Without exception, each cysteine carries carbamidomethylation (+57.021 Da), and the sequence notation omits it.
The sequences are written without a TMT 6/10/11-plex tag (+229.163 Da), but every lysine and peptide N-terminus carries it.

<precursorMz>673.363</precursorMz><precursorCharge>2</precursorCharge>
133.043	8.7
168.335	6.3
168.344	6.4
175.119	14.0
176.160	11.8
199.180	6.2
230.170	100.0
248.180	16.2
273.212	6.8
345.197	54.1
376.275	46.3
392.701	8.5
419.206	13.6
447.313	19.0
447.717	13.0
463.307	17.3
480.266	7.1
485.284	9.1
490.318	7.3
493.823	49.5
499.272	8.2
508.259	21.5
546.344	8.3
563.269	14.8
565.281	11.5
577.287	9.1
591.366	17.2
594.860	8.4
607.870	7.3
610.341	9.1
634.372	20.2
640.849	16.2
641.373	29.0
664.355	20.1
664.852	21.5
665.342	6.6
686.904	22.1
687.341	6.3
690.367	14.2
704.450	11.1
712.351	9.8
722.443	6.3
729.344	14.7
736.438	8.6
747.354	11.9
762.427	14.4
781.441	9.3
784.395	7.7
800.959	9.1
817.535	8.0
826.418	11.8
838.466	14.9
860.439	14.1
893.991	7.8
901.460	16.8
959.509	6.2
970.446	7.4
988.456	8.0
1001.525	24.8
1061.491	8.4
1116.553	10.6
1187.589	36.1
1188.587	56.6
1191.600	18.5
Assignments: y1 = 376.275, y2 = 490.318, y4 = 634.372, y5 = 781.441, y6 = 838.466, y7 = 1001.525, b1 = 345.197, b2 = 508.259, b3 = 565.281, b4 = 712.351, b7 = 970.446, a2 = 480.266, precursor-H2O++ = 664.355, precursor-NH3++ = 664.852, cleaved tag = 230.170
First choice: DYGFGSNK
Probability correct: 99%
PTMs: only the fixed ones
Calculated mass: 1344.7080 Da
Bond coverage: 6 of 7
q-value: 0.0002
From protein: Carbon monoxide dehydrogenase (cooS, A0ABX6NDV2)
Position in protein: 157-164
Protein's organism: Oceanidesulfovibrio marinus
Observed mass: 1344.711 Da

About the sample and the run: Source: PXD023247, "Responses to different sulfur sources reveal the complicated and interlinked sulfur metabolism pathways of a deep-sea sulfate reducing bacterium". Sample: Oceanidesulfovibrio marinus. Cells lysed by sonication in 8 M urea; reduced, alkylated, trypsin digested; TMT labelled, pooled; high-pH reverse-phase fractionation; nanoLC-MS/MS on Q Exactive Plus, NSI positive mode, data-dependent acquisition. Conditions of this sample: run type: fraction series; strain: CS1; material: cells. The protease used was trypsin. Setup: Q Exactive Plus, HCD.